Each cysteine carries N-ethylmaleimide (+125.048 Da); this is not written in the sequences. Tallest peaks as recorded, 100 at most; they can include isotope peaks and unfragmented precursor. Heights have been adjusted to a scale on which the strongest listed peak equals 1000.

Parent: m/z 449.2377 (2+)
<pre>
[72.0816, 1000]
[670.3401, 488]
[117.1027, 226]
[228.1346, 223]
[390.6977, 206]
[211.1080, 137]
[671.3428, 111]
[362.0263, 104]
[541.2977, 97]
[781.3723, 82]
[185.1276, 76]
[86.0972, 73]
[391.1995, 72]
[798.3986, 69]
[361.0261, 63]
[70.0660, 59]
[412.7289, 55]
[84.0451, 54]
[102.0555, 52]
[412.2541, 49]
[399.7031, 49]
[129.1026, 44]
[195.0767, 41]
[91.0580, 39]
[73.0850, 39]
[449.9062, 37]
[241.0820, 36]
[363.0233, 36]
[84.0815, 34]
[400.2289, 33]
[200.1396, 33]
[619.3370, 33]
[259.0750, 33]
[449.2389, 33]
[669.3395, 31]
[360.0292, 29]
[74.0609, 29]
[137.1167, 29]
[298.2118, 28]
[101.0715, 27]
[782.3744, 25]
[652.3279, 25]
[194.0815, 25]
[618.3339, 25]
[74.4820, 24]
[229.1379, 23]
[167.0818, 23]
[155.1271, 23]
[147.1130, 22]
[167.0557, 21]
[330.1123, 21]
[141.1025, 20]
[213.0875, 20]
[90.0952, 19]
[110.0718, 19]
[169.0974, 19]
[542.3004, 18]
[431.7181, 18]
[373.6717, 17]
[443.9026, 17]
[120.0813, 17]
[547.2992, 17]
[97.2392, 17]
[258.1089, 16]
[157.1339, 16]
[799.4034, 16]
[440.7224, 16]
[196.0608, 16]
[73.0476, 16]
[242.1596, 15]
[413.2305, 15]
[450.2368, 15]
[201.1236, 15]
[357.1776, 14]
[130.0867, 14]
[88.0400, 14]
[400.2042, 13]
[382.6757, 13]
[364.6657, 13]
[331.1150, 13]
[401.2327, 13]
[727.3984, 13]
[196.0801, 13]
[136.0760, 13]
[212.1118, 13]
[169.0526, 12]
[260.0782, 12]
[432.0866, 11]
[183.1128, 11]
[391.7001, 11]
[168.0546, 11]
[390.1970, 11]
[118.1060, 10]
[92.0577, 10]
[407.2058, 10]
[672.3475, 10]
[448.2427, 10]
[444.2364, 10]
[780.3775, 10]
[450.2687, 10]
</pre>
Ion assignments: 72.0816 [Imm-V] | 73.0850 [Imm-V isotope] | 84.0451 [Imm-E-H2O] | 86.0972 [Imm-L/I] | 101.0715 [Imm-Q] | 102.0555 [Imm-E] | 185.1276 [y(1)] | 200.1396 [a(2)] | 211.1080 [b(2)-NH3] | 212.1118 [b(2)-NH3 isotope] | 228.1346 [b(2)] | 229.1379 [b(2) isotope] | 258.1089 [int. QE] | 298.2118 [y(2)] | 357.1776 [b(3)] | 390.6977 [y(6)-H2O++] | 391.1995 [y(6)-H2O++ isotope] | 391.7001 [y(6)-H2O++ 2nd isotope] | 399.7031 [y(6)++] | 400.2042 [y(6)++ isotope] | 412.2541 [y(3)] | 440.7224 [precursor-NH3++] | 449.2389 [precursor++] | 541.2977 [y(4)] | 542.3004 [y(4) isotope] | 652.3279 [y(5)-H2O] | 670.3401 [y(5)] | 671.3428 [y(5) isotope] | 672.3475 [y(5) 2nd isotope] | 781.3723 [y(6)-NH3] | 782.3744 [y(6)-NH3 isotope] | 798.3986 [y(6)] | 799.4034 [y(6) isotope]
Sequence: VQEENLR[+10.0083] (almost certain)
Calculated monoisotopic mass: 896.4591 Da; Mass error: +1.9 ppm; Matched intensity: 65%; Bonds covered: 6 of 6; Protein's organism: Drosophila melanogaster; Order not shown by the fragments: none

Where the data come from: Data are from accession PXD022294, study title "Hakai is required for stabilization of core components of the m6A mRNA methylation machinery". The sample was sourced from Drosophila melanogaster. Sample details: strain: S2R+; material: cells; silac mix: Hakai knockdown (heavy) vs lacZ control knockdown (light), forward. The digestion used trypsin. Instrument: Q Exactive Plus (fragmentation by HCD).